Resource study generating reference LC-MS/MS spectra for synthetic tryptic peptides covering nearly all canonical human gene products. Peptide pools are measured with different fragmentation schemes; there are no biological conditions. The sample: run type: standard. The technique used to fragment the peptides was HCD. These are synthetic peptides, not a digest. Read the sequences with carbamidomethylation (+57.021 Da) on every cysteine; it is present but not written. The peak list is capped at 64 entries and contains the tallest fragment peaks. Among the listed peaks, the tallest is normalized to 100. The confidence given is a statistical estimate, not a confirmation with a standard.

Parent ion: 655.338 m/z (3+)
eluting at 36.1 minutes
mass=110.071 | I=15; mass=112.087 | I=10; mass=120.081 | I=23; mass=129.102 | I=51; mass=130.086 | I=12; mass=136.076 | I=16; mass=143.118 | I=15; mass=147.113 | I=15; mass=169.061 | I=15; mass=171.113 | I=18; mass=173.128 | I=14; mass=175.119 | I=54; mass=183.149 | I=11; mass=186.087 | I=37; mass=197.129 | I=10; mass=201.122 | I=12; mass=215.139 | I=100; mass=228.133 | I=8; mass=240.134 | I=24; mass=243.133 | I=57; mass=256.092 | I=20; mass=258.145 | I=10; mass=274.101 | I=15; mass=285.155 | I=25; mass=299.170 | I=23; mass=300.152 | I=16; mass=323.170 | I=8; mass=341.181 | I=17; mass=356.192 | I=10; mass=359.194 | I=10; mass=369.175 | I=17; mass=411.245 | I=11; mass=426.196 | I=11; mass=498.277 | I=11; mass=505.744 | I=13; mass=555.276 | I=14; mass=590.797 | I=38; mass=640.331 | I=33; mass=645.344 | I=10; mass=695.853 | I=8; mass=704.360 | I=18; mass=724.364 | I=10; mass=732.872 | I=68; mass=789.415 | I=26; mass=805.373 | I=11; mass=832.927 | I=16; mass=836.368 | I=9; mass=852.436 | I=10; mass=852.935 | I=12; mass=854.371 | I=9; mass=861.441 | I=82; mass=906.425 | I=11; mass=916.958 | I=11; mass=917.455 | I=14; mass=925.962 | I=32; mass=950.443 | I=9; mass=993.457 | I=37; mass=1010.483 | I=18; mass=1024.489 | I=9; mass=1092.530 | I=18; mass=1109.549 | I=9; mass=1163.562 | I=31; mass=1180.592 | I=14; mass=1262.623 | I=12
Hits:
1. IEGSLGQVAVSTCFSPRR 99%
Elemental formula: C83H138N26O27S; Monoisotopic mass: 1962.9945 Da; Residues whose order the peaks leave open: S11-R17
Assigned peaks:
a2	215.139
y16²⁺	861.441
y13²⁺	732.872
b2	243.133
y1	175.119
y10²⁺	590.797
internal GQ	186.087
y8-NH3	993.457
y11²⁺	640.331
y17²⁺	925.962
y10-NH3	1163.562
y14²⁺	789.415
internal GQV	285.155
internal GSL-H2O	240.134
immonium F	120.081
internal LGQ	299.170
internal EGS-H2O	256.092
y8	1010.483
y9-NH3	1092.530
internal LG	171.113
y12²⁺	704.360
b4-H2O	369.175
b3	300.152
y15²⁺	832.927
internal LG-CO	143.118
internal EGS	274.101
internal SL-CO	173.128
y17-NH3²⁺	917.455
y10	1180.592
y9²⁺	555.276
y8²⁺	505.744
internal SL	201.122
y11-NH3	1262.623
y16-NH3²⁺	852.935
y7-NH3	906.425
y17-H2O²⁺	916.958
y6-NH3	805.373
y3-NH3	411.245
y4-NH3	498.277
y5-NH3	645.344
internal GQVA	356.192
internal GSL	258.145
y16-H2O²⁺	852.436
y13-NH3²⁺	724.364
internal AVST	359.194
immonium R-NH3	112.087
y9	1109.549
y12-NH3²⁺	695.853
internal QV	228.133